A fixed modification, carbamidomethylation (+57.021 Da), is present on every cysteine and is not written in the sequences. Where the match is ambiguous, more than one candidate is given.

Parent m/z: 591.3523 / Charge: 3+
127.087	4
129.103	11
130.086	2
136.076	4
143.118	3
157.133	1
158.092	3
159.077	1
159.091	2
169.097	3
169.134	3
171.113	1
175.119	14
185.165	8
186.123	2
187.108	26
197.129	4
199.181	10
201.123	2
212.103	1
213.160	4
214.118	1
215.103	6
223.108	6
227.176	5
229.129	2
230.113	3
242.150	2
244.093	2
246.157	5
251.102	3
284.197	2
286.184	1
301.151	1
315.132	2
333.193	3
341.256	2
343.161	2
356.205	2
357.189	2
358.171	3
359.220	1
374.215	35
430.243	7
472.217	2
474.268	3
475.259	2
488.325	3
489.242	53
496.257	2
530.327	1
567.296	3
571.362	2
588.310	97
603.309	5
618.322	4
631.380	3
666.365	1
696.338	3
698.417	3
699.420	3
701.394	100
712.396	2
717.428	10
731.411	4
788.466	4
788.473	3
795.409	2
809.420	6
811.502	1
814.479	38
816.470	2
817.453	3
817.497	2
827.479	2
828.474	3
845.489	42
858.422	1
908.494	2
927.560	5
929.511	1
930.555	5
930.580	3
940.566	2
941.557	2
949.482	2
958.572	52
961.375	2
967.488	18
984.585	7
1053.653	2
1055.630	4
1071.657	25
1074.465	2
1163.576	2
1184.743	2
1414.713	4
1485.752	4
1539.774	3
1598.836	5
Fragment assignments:
175.119	y1 +R
246.157	y2 +A
374.215	y3 +Q
489.242	y4 +D
588.310	y5 +V
701.394	y6 +L
814.479	y7 +L
927.560	y8 +L
984.585	y9 +G
1055.630	y10 +A
341.256	b3 +KVL
488.325	b4 +F
717.428	b6 +TQ
359.220	b6++
788.466	b7 +A
845.489	b8 +G
958.572	b9 +L
1071.657	b10 +L
1184.743	b11 +L
158.092	y1-NH3
229.129	y2-NH3
356.205	y3-H2O
357.189	y3-NH3
472.217	y4-NH3
571.362	b5-H2O
286.184	b5-H2O++
699.420	b6-H2O
827.479	b8-H2O
940.566	b9-H2O
1053.653	b10-H2O
817.497	a8
930.580	a9
143.118	internal-GL-CO
171.113	internal-GL
185.165	internal-VL-CO
187.108	internal-VD-CO
199.181	internal-LL-CO
212.103	internal-TQ-H2O
213.160	internal-VL
215.103	internal-VD
227.176	internal-LL
230.113	internal-TQ
242.150	internal-AGL
244.093	internal-DQ
284.197	internal-GLL
301.151	internal-TQA
315.132	internal-DQA
343.161	internal-VDQ
358.171	internal-TQAG
941.557	b9-H2O 13C
Match: KVLFTQAGLLLVDQAR, probability 99%
PTMs: none
Molecular formula: C81H138N22O22
Precursor mass error: -0.3 ppm
Explained intensity: 78%
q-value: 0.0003

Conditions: Species of origin: Enterobacter cloacae. Sample conditions: strain: ATCC 23355; material: cell lysate; extract: streptavidin enrichment of click-labelled proteins. Proteins were subjected to digestion with trypsin. The instrument in this experiment was Q Exactive Plus. Fragment m/z values are singly charged equivalents where a charge could be assigned, and as recorded otherwise.